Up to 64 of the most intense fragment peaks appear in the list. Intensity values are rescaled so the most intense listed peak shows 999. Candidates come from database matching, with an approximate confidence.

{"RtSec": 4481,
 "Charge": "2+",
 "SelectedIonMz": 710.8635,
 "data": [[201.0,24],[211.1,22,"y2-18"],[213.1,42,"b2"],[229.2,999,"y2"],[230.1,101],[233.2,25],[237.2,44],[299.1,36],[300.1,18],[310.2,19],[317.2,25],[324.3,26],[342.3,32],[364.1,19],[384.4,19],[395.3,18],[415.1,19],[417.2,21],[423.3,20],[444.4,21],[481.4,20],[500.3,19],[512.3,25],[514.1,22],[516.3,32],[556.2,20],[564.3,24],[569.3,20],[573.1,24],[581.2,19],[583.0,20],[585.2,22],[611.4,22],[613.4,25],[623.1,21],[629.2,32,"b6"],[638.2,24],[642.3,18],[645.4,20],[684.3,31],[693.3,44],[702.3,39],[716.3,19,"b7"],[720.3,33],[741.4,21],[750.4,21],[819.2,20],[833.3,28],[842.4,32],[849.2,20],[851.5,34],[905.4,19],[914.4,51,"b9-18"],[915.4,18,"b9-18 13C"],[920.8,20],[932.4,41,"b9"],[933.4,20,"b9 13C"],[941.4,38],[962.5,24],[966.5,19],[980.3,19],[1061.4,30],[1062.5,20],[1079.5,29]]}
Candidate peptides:
  LVETGESSEFLPL 0.98
PTMs: none; Molecular formula: C64H101N13O23; Calculated monoisotopic mass: 1419.7133 Da; Precursor mass error: -0.6 ppm; Share of listed intensity explained: 47%; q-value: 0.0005; Measured neutral mass: 1419.712 Da; Peptide ends: one end was not made by the enzyme; Residues whose order the peaks leave open: L1-V2, E3-E6, S8-E9, F10-L11, P12-L13

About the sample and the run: The material is from Arabidopsis thaliana. Sample conditions: genotype: DCS5 overexpression (YFP tag); treatment: immunoprecipitation bait DCS5 (YFP tag). The sample was digested using trypsin. Which instrument and fragmentation? Orbitrap Fusion and HCD. Expect fragment mass errors of up to 0.5 m/z.